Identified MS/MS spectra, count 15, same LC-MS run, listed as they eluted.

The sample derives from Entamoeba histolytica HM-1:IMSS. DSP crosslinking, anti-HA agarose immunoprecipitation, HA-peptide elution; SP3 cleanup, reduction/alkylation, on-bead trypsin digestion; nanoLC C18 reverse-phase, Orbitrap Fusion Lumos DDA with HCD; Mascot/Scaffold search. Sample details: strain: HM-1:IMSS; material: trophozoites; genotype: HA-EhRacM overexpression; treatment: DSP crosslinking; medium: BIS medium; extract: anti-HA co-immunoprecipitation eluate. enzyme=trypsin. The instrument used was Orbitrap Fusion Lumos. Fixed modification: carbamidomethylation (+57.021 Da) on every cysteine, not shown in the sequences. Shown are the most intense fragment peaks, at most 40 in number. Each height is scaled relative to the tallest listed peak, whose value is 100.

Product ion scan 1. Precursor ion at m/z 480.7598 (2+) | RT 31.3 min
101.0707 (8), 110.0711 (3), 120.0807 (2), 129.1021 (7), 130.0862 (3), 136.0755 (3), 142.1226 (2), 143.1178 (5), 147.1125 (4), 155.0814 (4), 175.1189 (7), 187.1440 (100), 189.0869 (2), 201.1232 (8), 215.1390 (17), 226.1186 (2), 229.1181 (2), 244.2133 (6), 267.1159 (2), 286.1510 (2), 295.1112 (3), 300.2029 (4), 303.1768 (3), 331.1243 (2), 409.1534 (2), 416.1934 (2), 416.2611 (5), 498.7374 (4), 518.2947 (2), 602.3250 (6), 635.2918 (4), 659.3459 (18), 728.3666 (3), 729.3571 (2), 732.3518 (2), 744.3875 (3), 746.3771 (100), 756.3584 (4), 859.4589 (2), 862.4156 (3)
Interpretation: TLSGGELQR [0.99]
Modifications: none; Matched intensity: 78%; Order not fixed by the main ion series: G5-E6
Peak labels:
a2 187.1440
y7 746.3771
y6 659.3459
b2 215.1390
int. LS 201.1232
imm(Q) 101.0707
y1 175.1189
y5 602.3250
y3 416.2611
y2 303.1768
y7-H2O 728.3666
y2-NH3 286.1510
int. SGGE 331.1243
y8 859.4589
y7-NH3 729.3571

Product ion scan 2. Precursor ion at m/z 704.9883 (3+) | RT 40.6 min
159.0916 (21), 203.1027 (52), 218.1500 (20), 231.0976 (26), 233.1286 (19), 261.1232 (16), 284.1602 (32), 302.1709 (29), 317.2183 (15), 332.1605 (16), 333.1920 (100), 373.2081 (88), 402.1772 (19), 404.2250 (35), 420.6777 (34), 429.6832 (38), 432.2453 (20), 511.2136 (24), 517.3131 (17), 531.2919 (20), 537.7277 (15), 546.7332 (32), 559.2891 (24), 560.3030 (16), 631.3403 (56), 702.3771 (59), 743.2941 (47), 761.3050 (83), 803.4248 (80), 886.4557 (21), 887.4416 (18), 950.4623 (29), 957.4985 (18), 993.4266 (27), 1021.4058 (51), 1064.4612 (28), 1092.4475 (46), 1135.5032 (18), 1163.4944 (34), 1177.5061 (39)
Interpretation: ADRDESSPYAAM(ox)TAAQDVAK [0.99]
Modifications: oxidation on M12; Matched intensity: 51%; Protein: Ribosomal protein S14, putative (EHI_012360, B1N2I3); Residues: 59-78; Order not fixed by the main ion series: A1-S7, A19-K20
Peak labels:
b7 761.3050
y8 803.4248
y7 702.3771
y6 631.3403
b7-H2O 743.2941
b8^2 429.6832
b11 1163.4944
b8-H2O^2 420.6777
b10^2 546.7332
y9 950.4623
b9^2 511.2136
y9-CH4SO 886.4557
y4 432.2453
y2 218.1500
int. PY-CO 233.1286
y10-CH4SO 957.4985
a11 1135.5032
int. PYA 332.1605
y5 560.3030
int. PY 261.1232
y3 317.2183
b10-H2O^2 537.7277

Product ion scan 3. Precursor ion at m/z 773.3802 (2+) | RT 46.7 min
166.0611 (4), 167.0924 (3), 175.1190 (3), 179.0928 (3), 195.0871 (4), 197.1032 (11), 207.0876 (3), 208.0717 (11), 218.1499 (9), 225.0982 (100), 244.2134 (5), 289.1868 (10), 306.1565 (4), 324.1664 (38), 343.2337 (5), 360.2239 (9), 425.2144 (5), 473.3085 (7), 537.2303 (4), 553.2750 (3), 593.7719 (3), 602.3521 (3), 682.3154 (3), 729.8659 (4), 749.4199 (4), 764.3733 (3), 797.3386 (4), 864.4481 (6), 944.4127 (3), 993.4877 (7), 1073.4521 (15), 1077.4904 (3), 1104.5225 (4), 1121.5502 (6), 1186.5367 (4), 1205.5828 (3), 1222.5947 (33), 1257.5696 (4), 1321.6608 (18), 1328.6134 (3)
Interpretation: SHVTQEDFELAAAK [0.99]
Modifications: none; Matched intensity: 88%; Order not fixed by the main ion series: A13-K14
Peak labels:
b2 225.0982
b3 324.1664
y11 1222.5947
y12 1321.6608
b9 1073.4521
a2 197.1032
y3 289.1868
y2 218.1499
y4 360.2239
y5 473.3085
y9 993.4877
y10 1121.5502
y8 864.4481
b4 425.2144
b9^2 537.2303
b3-H2O 306.1565
b7 797.3386
y13^2 729.8659
y7 749.4199
y10-NH3 1104.5225
b10 1186.5367
b11 1257.5696
b2-H2O 207.0876
b6 682.3154
y6 602.3521
b8 944.4127
precursor-H2O^2 764.3733
b10^2 593.7719
b12 1328.6134
b5 553.2750

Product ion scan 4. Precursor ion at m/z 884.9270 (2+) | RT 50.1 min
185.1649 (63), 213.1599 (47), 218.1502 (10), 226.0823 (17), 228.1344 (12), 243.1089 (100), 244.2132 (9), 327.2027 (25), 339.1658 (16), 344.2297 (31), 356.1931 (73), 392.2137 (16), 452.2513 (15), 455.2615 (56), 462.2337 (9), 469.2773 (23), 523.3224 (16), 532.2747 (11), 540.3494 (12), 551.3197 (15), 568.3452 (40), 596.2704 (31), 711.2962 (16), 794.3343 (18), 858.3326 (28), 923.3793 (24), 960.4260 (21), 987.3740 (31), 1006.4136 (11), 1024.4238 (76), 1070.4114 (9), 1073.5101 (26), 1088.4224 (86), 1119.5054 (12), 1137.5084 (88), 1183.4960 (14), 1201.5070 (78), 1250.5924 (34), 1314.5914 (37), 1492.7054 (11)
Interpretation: VINQLLTEM(ox)DGM(ox)SSAK [0.99]
Modifications: oxidation on M9 and oxidation on M12; Matched intensity: 85%; Protein: Cell division cycle protein 48, putative (EHI_045120, C4LTC5); Residues: 587-602; Order not fixed by the main ion series: V1-I2, G11-M12, A15-K16
Peak labels:
int. NQ 243.1089
y11-CH4SO 1137.5084
y10 1088.4224
y11 1201.5070
y10-CH4SO 1024.4238
int. INQ 356.1931
a2 185.1649
b4 455.2615
b2 213.1599
b5 568.3452
y12 1314.5914
y12-CH4SO 1250.5924
y6 596.2704
y9 987.3740
y8 858.3326
b3 327.2027
y9-CH4SO 923.3793
int. INQL 469.2773
y8-CH4SO 794.3343
y7 711.2962
y4 392.2137
b5-NH3 551.3197
y11-H2O 1183.4960
a5 540.3494
int. IN 228.1344
y6-CH4SO 532.2747
y2 218.1502
y10-H2O 1070.4114

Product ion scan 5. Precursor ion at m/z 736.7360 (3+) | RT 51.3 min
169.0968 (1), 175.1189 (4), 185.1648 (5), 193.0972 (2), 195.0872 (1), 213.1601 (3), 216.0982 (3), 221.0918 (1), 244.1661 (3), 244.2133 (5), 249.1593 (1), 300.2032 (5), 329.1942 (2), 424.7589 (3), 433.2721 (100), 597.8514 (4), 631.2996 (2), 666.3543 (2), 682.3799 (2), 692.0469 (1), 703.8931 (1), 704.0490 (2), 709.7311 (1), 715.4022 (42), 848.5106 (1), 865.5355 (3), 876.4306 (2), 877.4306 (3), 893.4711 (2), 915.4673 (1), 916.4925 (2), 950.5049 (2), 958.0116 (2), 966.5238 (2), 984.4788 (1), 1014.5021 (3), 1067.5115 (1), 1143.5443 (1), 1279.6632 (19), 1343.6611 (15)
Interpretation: VLM(ox)ATNRPDTLDPALVRPGR [0.90]
Modifications: oxidation on M3; Matched intensity: 83%; Order not fixed by the main ion series: V1-L2, M3-R7, P8-D9, T10-D12, P13-R17, P18-G19
Peak labels:
y8^2 433.2721
precursor-CH4SO^3 715.4022
b12-CH4SO 1279.6632
b12 1343.6611
a2 185.1648
y11^2 597.8514
y1 175.1189
y8 865.5355
y8-NH3^2 424.7589
int. TN 216.0982
b9 1014.5021
b2 213.1601
b9-CH4SO 950.5049
y3 329.1942
y17-NH3^2 916.4925
y13^2 703.8931
int. PA 169.0968
y8-NH3 848.5106

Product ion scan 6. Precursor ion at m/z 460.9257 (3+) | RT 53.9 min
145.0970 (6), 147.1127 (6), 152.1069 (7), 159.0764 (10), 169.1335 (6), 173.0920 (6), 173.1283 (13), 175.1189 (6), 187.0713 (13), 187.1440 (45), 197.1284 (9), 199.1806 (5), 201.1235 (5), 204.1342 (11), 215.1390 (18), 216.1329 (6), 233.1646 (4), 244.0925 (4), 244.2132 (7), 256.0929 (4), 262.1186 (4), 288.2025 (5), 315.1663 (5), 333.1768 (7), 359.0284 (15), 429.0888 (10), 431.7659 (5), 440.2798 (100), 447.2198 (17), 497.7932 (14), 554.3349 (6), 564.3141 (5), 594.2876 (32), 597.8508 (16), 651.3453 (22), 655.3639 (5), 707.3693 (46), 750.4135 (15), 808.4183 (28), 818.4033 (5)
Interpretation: ADSLDPALLRPGR [0.99]
Modifications: none; Matched intensity: 32%; Protein: 26s proteasome subunit P45 family protein, putative (EHI_177320, C4LY36); Residues: 285-297; Order not fixed by the main ion series: P6-G12
Peak labels:
y8^2 440.2798
y11^2 597.8508
y9^2 497.7932
b2 187.0713
a2 159.0764
y1 175.1189
y10^2 554.3349
y12^2 655.3639
y8-NH3^2 431.7659
b3-H2O 256.0929

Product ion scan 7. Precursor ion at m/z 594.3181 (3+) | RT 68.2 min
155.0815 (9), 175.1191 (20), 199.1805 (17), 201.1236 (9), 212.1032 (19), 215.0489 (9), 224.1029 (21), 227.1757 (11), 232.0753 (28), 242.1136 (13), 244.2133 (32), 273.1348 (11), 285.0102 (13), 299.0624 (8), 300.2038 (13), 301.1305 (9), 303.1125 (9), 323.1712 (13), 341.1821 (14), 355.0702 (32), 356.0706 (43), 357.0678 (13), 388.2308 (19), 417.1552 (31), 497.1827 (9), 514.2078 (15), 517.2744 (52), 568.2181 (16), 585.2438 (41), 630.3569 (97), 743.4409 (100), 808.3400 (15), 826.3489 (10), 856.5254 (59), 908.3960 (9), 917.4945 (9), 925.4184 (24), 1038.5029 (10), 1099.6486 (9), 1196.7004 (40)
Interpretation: ACANPAPGSVILLENVR [0.99]
Modifications: only the fixed ones; Matched intensity: 78%; Protein: Phosphoglycerate kinase (EHI_188180, C4M192); Residues: 105-121; Order not fixed by the main ion series: A1-C2, G8-S9, N15-V16
Peak labels:
y6 743.4409
y5 630.3569
y7 856.5254
y4 517.2744
b6 585.2438
y11 1196.7004
b4 417.1552
b2 232.0753
b10 925.4184
int. PGS-H2O 224.1029
y1 175.1191
y3 388.2308
int. NP 212.1032
int. IL-CO 199.1805
b6-NH3 568.2181
b9-H2O 808.3400
b5 514.2078
int. PGSV 341.1821
int. PAPG 323.1712
int. PGS 242.1136
int. IL 227.1757
b11 1038.5029
b9 826.3489
y10 1099.6486
b5-NH3 497.1827
b3 303.1125
b10-NH3 908.3960
int. PG 155.0815

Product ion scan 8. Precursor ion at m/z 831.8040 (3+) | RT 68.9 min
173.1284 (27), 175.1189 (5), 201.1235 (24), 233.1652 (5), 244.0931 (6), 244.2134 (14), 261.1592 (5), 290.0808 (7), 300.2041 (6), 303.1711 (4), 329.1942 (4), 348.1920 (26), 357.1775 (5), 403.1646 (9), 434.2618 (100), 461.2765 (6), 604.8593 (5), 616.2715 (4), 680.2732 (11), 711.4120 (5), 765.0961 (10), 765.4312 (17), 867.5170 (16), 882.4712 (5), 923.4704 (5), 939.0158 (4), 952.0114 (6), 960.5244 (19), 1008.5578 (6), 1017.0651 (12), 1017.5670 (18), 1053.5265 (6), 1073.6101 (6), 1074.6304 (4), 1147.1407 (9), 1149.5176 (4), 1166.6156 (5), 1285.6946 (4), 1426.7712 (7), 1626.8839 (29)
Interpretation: TVFIIGATNRPDIIDPALTRPGR [0.90]
Modifications: none; Matched intensity: 76%; Protein: Cell division cycle protein 48, putative (EHI_045120, C4LTC5); Residues: 603-625; Order not fixed by the main ion series: T1-V2, G6-R10, P11-D12, I13-D15, P16-R20, P21-G22
Peak labels:
y8^2 434.2618
b15 1626.8839
a2 173.1284
b3 348.1920
b2 201.1235
y18^2 960.5244
y19^2+i 1017.5670
y21^3+i 765.4312
y8 867.5170
y19^2 1017.0651
y21^3 765.0961
y21^2 1147.1407
b10 1073.6101
b4 461.2765
y19-NH3^2 1008.5578
y18-NH3^2 952.0114
int. FI-CO 233.1652
y11^2 604.8593
int. FI 261.1592
y1 175.1189
b12 1285.6946
y3 329.1942

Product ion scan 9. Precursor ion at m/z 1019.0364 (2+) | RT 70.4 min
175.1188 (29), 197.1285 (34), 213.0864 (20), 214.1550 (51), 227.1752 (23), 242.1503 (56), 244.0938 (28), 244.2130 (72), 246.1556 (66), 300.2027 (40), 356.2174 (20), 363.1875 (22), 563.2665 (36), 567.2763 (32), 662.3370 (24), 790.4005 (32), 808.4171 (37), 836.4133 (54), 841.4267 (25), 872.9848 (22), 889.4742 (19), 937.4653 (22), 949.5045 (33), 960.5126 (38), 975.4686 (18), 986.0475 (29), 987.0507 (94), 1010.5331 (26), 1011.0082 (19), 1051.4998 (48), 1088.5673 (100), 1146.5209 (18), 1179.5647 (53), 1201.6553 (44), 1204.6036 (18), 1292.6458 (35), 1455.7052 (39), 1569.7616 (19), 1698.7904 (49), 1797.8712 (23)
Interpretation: IIEIDDHIGAAVSGLTADAR [0.90]
Modifications: none; Matched intensity: 39%; Protein: Proteasome subunit alpha type-5 (EHI_004760, Q94561); Residues: 67-86; Order not fixed by the main ion series: I4-H7, G9-A10, S13-D18
Peak labels:
y12 1088.5673
y2 246.1556
int. IGA 242.1503
b7 836.4133
y13 1201.6553
y10 960.5126
a7 808.4171
b8 949.5045
y8 790.4005
y1 175.1188
y17^2 841.4267
b2 227.1752
b3 356.2174
y9 889.4742

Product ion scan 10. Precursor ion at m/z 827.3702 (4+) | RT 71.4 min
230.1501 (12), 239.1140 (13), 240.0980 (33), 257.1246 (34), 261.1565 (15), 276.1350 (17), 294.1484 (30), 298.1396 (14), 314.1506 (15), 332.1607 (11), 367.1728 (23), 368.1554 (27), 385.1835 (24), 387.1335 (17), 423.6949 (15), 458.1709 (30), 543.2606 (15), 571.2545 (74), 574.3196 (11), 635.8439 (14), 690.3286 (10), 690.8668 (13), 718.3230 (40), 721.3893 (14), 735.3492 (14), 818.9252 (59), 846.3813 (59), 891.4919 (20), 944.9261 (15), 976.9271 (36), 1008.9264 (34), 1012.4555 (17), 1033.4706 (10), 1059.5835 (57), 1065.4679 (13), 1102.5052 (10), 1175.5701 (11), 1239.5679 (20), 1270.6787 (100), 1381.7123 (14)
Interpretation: CPEALFQPSFLGM(ox)ECNGIHETTYNSIM(ox)K [0.90]
Modifications: oxidation on M13 and oxidation on M27; Matched intensity: 50%; Order not fixed by the main ion series: C1-E3, P8-F10, G12-I18, E20-I26, M27-K28
Peak labels:
b5 571.2545
b7 846.3813
b6 718.3230
y17-CH4SO^2 976.9271
y17^2 1008.9264
b4 458.1709
y2 294.1484
int. HET 368.1554
y10 1239.5679
b3 387.1335
b9-H2O 1012.4555
int. PSF-H2O 314.1506
a5 543.2606
int. PEA 298.1396
y18^2 1065.4679
y2-CH4SO 230.1501
y10-CH4SO 1175.5701
int. PSF 332.1607
y9 1102.5052
y18-CH4SO^2 1033.4706
a6 690.3286
Looks chimeric with: QQQPNPAGLFAELNK, 2+, precursor 827.93. Ions: b2 257.1246, y2 261.1565, b3 385.1835, y5 574.3196, y6 721.3893, y8 891.4919, y10 1059.5835, y12 1270.6787

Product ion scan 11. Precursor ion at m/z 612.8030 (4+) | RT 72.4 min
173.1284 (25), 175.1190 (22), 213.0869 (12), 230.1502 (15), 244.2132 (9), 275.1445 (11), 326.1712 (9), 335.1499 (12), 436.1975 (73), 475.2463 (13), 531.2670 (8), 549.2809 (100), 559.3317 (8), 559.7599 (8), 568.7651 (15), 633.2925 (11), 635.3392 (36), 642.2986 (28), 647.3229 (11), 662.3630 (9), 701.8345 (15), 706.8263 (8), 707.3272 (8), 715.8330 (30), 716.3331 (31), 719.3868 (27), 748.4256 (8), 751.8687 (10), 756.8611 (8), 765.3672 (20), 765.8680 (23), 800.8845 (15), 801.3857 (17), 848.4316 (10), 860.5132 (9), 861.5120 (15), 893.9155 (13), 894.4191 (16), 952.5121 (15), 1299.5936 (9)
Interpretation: EETKPEDIHGFFVAEGILTCR [0.99]
Modifications: only the fixed ones; Matched intensity: 73%; Protein: Pyruvate, phosphate dikinase (PPDK, P37213); Residues: 428-448; Order not fixed by the main ion series: E1-G10
Peak labels:
y4 549.2809
y3 436.1975
b12^2+i 716.3331
b12^2 715.8330
b11^2 642.2986
y6 719.3868
b13^2+i 765.8680
y1 175.1190
b13^2 765.3672
b14^2+i 801.3857
b16^2+i 894.4191
int. TK 230.1502
b14^2 800.8845
b10^2 568.7651
b16^2 893.9155
y2 335.1499
b11-H2O^2 633.2925
y4^2 275.1445
y7 848.4316
y5 662.3630
b13-NH3^2 756.8611
b10-H2O^2 559.7599
b12-H2O^2+i 707.3272
y4-H2O 531.2670
b12-H2O^2 706.8263

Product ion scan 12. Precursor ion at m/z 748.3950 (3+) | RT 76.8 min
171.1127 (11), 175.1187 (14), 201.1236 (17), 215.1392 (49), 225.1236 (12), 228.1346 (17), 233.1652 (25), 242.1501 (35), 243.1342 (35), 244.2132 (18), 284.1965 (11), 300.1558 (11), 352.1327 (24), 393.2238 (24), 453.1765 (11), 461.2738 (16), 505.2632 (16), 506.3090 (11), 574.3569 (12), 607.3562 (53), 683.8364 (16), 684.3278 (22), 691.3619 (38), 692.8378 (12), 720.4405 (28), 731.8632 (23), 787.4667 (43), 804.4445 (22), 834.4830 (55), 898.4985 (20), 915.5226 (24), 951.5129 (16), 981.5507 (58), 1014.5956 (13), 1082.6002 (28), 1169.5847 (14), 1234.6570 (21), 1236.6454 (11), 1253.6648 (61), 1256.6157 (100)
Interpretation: GINPDEAVAYGAAVQGGVLSNIK [0.90]
Modifications: none; Matched intensity: 18%; Protein: Endoplasmic reticulum chaperone BIP (EHI_199590, C4M770); Residues: 386-408; Order not fixed by the main ion series: G1-I2, N3-Y10, G11-A13, G16-V18, S20-K23
Peak labels:
y13^2 607.3562
y8 787.4667
y9 915.5226
y9-NH3 898.4985
y4 461.2738
y10 1014.5956
y5 574.3569
b2 171.1127

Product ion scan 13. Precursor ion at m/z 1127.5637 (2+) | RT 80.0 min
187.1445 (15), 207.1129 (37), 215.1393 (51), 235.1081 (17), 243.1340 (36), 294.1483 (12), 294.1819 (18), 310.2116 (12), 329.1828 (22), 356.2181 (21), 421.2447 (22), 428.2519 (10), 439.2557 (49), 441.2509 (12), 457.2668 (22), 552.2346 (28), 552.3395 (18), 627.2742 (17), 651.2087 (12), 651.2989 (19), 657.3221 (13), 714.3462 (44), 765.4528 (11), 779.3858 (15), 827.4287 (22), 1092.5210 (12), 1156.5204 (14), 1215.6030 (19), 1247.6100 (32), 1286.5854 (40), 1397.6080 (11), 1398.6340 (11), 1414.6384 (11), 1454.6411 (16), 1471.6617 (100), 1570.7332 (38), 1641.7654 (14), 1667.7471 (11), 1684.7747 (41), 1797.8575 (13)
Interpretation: EIITLNVGQCGNQLGSEFFK [0.99]
Modifications: only the fixed ones; Matched intensity: 67%; Protein: Tubulin gamma chain (G-TUB, P54401); Residues: 4-23; Order not fixed by the main ion series: E1-I2, C10-Q13, S16-E17, F19-K20
Peak labels:
y13 1471.6617
a2 215.1393
b4-H2O 439.2557
y6 714.3462
y15 1684.7747
y11 1286.5854
y14 1570.7332
b2 243.1340
y7 827.4287
int. TLN 329.1828
b4 457.2668
b3 356.2181
y2 294.1819
b5-H2O 552.3395
y13-NH3 1454.6411
y16 1797.8575
y5 657.3221
y3 441.2509
y15-NH3 1667.7471
b7-H2O 765.4528
y12-NH3 1397.6080
y12 1414.6384
int. TLNV 428.2519

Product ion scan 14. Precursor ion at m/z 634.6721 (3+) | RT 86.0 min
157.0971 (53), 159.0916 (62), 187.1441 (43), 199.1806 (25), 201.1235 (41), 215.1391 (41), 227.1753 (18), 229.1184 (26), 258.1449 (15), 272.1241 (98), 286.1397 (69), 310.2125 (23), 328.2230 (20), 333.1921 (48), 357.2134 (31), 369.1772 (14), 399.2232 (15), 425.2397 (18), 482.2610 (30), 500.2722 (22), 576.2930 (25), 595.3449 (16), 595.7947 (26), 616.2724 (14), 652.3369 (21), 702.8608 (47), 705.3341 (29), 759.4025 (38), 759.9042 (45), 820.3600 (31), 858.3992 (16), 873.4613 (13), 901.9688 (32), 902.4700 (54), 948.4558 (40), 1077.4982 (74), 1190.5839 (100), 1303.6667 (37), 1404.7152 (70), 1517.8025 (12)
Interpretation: VGDIITILEKDEGWWK [0.99]
Modifications: none; Matched intensity: 89%; Protein: Unconventional myosin IB (EHI_110810, C4LUC7); Residues: 1016-1031; Order not fixed by the main ion series: G13-W14, W15-K16
Peak labels:
y9 1190.5839
b3 272.1241
y8 1077.4982
y11 1404.7152
int. GDI 286.1397
imm(W) 159.0916
y15^2+i 902.4700
b2 157.0971
y2 333.1921
y11^2 702.8608
y12^2+i 759.9042
int. IT-CO 187.1441
int. IT 215.1391
int. DI-CO 201.1235
y7 948.4558
y12^2 759.4025
y10 1303.6667
y15^2 901.9688
y6 820.3600
y5 705.3341
y9^2 595.7947
int. DI 229.1184
int. II-CO 199.1806
y4 576.2930
int. IIT-H2O 310.2125
y10^2 652.3369
int. IIT 328.2230
int. II 227.1753
int. GDII 399.2232
int. EK 258.1449
y14^2 873.4613
y12 1517.8025

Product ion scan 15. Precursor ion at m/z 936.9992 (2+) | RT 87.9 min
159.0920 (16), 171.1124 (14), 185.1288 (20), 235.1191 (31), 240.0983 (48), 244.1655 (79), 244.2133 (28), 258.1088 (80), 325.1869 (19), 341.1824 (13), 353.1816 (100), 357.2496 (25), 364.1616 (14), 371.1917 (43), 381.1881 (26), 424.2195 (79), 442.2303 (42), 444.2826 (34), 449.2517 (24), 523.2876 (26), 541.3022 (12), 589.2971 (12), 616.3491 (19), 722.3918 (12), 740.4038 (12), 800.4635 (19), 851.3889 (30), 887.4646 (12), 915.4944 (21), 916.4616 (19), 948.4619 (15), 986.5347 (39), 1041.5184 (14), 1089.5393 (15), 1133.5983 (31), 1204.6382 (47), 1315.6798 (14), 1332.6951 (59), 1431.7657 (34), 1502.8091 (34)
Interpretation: EQLAVQAFADALCVIPK [0.99]
Modifications: only the fixed ones; Matched intensity: 77%; Protein: T-complex protein 1 subunit alpha (EHI_155220, C4LW75); Residues: 436-452; Order not fixed by the main ion series: E1-Q2, A11-L12, C13-V14, P16-K17
Peak labels:
b3-H2O 353.1816
b2 258.1088
b4-H2O 424.2195
y2 244.1655
y12 1332.6951
b2-H2O 240.0983
y11 1204.6382
b3 371.1917
b4 442.2303
y9 986.5347
y13 1431.7657
y14 1502.8091
y10 1133.5983
b5-H2O 523.2876
y3 357.2496
y8-H2O^2 449.2517
y8 915.4944
int. LA 185.1288
y5 616.3491
y7 800.4635
y12-NH3 1315.6798
int. AV 171.1124
b5 541.3022
b8 887.4646
b7 740.4038
b7-H2O 722.3918